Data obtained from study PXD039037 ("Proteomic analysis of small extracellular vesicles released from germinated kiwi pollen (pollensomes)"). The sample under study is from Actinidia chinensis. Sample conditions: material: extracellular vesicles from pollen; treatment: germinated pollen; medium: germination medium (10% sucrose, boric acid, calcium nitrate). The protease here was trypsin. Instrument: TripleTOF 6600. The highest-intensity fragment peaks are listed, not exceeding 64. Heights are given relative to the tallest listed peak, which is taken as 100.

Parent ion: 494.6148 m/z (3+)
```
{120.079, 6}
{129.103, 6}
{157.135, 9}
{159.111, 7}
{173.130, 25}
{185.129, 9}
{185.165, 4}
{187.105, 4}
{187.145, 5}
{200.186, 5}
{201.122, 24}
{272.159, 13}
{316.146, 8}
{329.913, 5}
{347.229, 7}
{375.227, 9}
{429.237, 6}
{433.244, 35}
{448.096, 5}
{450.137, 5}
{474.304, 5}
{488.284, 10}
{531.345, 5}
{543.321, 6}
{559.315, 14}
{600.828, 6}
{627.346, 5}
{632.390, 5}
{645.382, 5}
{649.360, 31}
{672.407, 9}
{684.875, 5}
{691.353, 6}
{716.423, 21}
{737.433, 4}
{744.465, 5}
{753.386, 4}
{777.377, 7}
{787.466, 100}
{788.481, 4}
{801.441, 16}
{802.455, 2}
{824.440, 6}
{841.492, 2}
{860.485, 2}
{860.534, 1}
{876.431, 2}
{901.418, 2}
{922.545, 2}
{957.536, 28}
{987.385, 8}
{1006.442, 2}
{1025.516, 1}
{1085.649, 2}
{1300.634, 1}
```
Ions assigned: 474.30 is y4 | 860.49 is y8 | 957.54 is y9 +P | 543.32 is y10^2 +K | 600.83 is y11^2 +D | 649.36 is y12^2 +P | 433.24 is y12^3 | 684.88 is y13^2 +A | 185.13 is b2 +LA | 157.14 is a2
Proposed sequence: LAPDKPLDSAVLSR
Conf.: moderate
Close rivals: IAPDKPLDSAVLSR - very low